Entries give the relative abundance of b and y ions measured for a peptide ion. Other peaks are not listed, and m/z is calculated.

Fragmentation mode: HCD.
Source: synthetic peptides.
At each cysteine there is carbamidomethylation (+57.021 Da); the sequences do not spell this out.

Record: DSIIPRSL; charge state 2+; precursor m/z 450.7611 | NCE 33
132.102 3 y1
203.066 8 b2
236.648 2 y4²⁺
316.150 7 b3
375.235 3 y3
472.288 100 y4
585.372 48 y5
698.456 17 y6

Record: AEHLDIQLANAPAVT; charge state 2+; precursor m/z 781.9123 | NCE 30
110.071 3 H immonium
120.066 4 y1
219.134 34 y2
290.171 3 y3
338.146 17 b3
387.224 100 y4
404.203 8 b7²⁺
451.230 11 b4
458.261 12 y5
460.745 24 b8²⁺
496.264 22 b9²⁺
553.285 26 b10²⁺
566.257 23 b5
588.804 86 b11²⁺
637.330 7 b12²⁺
643.341 2 y7
672.849 4 b13²⁺
679.341 24 b6
722.383 1 b14²⁺
807.400 30 b7
920.484 23 b8
991.521 23 b9
1105.564 21 b10
1176.601 62 b11
1344.691 6 b13

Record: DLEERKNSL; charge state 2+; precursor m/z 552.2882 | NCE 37
132.102 10 y1
219.134 17 y2
229.118 33 b2
358.161 5 b3
373.711 5 y6²⁺
438.233 17 y7²⁺
443.225 12 b7²⁺
461.272 5 y4
486.741 7 b8²⁺
494.775 14 y8²⁺
617.373 17 y5
643.305 7 b5
746.416 43 y6
771.400 19 b6
875.458 100 y7
885.442 10 b7

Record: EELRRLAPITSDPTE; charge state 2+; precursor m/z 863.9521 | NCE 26
346.161 3 y3
691.375 100 b12²⁺
734.910 6 y13²⁺
799.431 3 y14²⁺
859.404 2 y8

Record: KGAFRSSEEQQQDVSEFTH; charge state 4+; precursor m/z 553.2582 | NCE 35
129.066 16 y2²⁺
156.077 100 y1
186.124 3 b2
257.124 54 y2
280.669 2 b5²⁺
310.637 3 y5²⁺
324.185 1 b6²⁺
360.172 2 y6²⁺
367.701 6 b7²⁺
374.184 2 b10³⁺
404.193 29 y3
416.870 3 b11³⁺
432.222 27 b8²⁺
459.557 2 b12³⁺
496.743 63 b9²⁺
497.899 2 b13³⁺
533.235 15 y4
560.773 76 b10²⁺
620.267 70 y5
624.802 33 b11²⁺
688.831 5 b12²⁺
719.336 15 y6
746.345 27 b13²⁺
834.363 16 y7
863.437 5 b8
962.421 2 y8
992.480 12 b9
1120.538 6 b10

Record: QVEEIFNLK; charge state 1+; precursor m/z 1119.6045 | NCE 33
147.113 9 y1
228.134 26 b2
260.197 17 y2
374.240 49 y3
486.219 97 b4
521.308 100 y4
599.304 48 b5
634.392 38 y5
746.372 25 b6
763.435 21 y6
860.415 14 b7
892.477 25 y7
973.499 11 b8
991.546 3 y8